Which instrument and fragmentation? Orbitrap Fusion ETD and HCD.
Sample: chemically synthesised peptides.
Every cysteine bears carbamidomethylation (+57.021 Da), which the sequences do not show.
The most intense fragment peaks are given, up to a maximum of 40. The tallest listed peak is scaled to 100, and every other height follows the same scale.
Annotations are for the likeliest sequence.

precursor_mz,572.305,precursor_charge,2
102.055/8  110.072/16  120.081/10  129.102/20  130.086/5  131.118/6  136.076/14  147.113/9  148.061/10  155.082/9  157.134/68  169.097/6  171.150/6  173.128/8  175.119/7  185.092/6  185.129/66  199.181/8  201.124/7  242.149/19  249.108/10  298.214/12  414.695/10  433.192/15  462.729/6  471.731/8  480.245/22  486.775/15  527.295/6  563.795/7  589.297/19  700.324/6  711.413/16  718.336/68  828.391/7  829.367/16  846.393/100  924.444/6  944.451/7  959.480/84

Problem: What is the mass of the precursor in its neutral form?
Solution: 1142.595 Da, the result of (m/z minus 1.00728) times 2.

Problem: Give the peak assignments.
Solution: y1 (148.06); y2 (249.11); y4 (433.19); y5 (589.30); y6 (718.34); y7 (846.39); y8 (959.48); y8 2+ (480.25); b2 (185.13); b3 (298.21); b6 (711.41); y6-H2O (700.32); y7-H2O (828.39); y7-NH3 (829.37); y7-H2O 2+ (414.70); y8-NH3 2+ (471.73); a2 (157.13); parent-NH3 2+ (563.80); PS internal (185.09); LQ internal (242.15); LQER internal (527.30); immonium E (102.06)

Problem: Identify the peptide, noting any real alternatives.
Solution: ALLQERPSTE
Confidence in the match: 99%